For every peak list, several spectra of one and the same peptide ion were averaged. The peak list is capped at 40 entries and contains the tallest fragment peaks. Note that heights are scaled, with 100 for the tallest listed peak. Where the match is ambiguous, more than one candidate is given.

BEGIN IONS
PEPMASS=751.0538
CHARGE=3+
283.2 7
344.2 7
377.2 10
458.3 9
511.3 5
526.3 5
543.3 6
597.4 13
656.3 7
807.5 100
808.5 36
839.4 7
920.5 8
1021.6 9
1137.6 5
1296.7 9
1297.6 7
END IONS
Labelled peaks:
y7: 807.5
y8 +I: 920.5
y9 +T: 1021.6
y11 +C[+57.0215]D: 1296.7
b3-H2O: 283.2
b8-NH3: 839.4
y7 isotope: 808.5
y11 isotope: 1297.6
ID: NSVIDEVVVC[+57.0215]DTIPL[+6.0201]SDEIK
Assignment confidence: 60%
Alternatives: none close

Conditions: The sample was prepared from Escherichia coli. MS2 fragmentation method: HCD. Fragment m/z values are accurate only to about 0.5.